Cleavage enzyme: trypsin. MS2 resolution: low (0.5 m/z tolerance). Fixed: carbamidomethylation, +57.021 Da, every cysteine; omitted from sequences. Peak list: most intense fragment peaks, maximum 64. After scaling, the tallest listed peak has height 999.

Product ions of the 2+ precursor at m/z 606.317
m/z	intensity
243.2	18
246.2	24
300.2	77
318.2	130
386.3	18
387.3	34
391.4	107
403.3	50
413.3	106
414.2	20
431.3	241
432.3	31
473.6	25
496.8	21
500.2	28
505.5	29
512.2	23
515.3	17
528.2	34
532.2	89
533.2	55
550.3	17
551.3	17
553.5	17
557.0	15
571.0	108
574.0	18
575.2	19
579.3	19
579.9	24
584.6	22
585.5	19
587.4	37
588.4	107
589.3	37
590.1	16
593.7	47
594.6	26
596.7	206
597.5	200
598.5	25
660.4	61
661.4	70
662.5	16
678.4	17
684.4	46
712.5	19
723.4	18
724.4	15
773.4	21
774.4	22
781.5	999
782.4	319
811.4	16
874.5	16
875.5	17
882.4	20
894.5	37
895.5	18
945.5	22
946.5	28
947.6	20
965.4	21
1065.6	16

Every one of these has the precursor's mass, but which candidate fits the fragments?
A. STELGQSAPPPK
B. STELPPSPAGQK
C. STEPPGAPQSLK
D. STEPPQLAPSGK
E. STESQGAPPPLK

It is B, STELPPSPAGQK.

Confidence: secure, 99%
Labelled peaks:
  300.2 b(3)-H2O
  318.2 b(3)
  391.4 y(8)++
  413.3 b(4)-H2O
  414.2 b(4)-H2O iso1
  431.3 b(4)
  432.3 b(4) iso1
  528.2 b(5)
  587.4 y(6)
  781.5 y(8)
  782.4 y(8) iso1
  894.5 y(9)
  895.5 y(9) iso1